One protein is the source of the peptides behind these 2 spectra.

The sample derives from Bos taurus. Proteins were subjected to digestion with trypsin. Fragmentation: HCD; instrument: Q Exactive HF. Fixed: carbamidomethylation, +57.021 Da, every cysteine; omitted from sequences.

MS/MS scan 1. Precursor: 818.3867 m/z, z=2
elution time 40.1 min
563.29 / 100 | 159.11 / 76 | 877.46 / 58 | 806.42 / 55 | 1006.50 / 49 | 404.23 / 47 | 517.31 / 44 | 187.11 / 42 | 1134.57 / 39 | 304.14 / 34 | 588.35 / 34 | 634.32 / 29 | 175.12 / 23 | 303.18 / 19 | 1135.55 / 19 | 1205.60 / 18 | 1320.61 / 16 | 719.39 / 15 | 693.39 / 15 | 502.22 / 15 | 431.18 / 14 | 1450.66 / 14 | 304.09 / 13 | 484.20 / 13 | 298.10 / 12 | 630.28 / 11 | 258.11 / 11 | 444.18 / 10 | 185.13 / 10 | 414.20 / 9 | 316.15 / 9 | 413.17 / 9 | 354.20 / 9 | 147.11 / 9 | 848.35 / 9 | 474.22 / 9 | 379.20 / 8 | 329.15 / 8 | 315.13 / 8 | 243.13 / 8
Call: SVEDAQEASMALTQR (0.99)
Ions assigned: 159.11 -> a2+; 877.46 -> y8+; 806.42 -> y7+; 1006.50 -> y9+; 404.23 -> y3+; 517.31 -> y4+; 187.11 -> b2+; 1134.57 -> y10+; 588.35 -> y5+; 175.12 -> y1+; 303.18 -> y2+; 1205.60 -> y11+; 1320.61 -> y12+; 719.39 -> y6+; 502.22 -> b5+; 431.18 -> b4+; 484.20 -> b5-H2O+; 630.28 -> b6+; 258.11 -> QE internal; 444.18 -> EDAQ internal; 185.13 -> AL internal; 316.15 -> b3+; 413.17 -> b4-H2O+; 474.22 -> a5+; 329.15 -> AQE internal; 315.13 -> DAQ internal

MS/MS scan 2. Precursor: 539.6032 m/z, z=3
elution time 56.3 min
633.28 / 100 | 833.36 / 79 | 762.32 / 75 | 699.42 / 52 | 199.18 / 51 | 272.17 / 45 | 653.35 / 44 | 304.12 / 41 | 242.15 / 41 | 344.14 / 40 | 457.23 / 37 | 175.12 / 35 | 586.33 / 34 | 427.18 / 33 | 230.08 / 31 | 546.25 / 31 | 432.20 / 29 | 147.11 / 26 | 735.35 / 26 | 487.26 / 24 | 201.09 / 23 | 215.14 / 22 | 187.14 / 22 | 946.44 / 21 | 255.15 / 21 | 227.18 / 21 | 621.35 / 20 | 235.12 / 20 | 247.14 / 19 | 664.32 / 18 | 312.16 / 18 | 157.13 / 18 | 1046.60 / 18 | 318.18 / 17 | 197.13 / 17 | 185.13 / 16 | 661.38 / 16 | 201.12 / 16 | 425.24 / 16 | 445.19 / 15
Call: ILDDLTIAESNCPR (0.99)
Ions assigned: 633.28 -> y5+; 833.36 -> y7+; 762.32 -> y6+; 199.18 -> a2+; 272.17 -> y2+; 653.35 -> b6-H2O+; 344.14 -> LDD internal; 457.23 -> b4+; 175.12 -> y1+; 546.25 -> y4+; 432.20 -> y3+; 201.09 -> AE internal; 215.14 -> LT internal; 187.14 -> LT-CO internal; 946.44 -> y8+; 255.15 -> y2-NH3+; 227.18 -> b2+; 157.13 -> IA-CO internal; 197.13 -> LT-H2O internal; 185.13 -> IA internal; 445.19 -> DDLT internal
Likely co-fragmented peptide: LQMEAPHIIVGTPGR [z=3] - 242.15 -> b2+; 487.26 -> y5+; 586.33 -> y6+; 699.42 -> y7+; 1046.60 -> y10+

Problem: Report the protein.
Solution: Collagen alpha-3(VI) chain (COL6A3, E1BB91).